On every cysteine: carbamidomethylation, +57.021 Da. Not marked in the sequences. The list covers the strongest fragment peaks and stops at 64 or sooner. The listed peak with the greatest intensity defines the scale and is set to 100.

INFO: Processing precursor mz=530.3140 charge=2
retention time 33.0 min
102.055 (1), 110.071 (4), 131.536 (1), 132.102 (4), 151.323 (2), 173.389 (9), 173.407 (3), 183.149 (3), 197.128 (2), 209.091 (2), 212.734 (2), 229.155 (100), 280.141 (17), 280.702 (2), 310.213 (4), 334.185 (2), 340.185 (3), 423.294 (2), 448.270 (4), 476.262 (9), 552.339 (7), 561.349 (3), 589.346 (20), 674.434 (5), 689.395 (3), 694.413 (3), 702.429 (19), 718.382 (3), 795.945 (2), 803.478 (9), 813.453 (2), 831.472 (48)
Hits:
- AAHPVLLEPI (confidence 0.99)
Formula: C50H82N12O13 | Bonds covered: 6 of 9 | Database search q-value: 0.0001 | Protein match: Elongation factor G (fusA2, A0A0D8FXL9) | Position in protein: 597-606 | Species: Ferrimicrobium acidiphilum | Observed mass: 1058.613 Da
Explained peaks: 102.055 imm E | 110.071 imm H | 132.102 y1 | 197.128 int(PV) | 229.155 y2 | 280.141 b3 | 310.213 int(PVL) | 334.185 int(HPV) | 340.185 y3-H2O | 423.294 int(PVLL) | 448.270 a5 | 476.262 b5 | 552.339 int(PVLLE) | 561.349 a6 | 589.346 b6 | 674.434 a7 | 702.429 b7 | 803.478 a8 | 831.472 b8

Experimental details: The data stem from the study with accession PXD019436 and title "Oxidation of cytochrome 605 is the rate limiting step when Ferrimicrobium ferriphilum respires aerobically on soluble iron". Sample: Ferrimicrobium acidiphilum DSM 19497. Recorded for this sample: run type: fraction series; strain: DSM 19497; material: cells; fraction: basic reverse phase fraction 08. The digesting enzyme was trypsin. These are HCD spectra acquired on Orbitrap Fusion.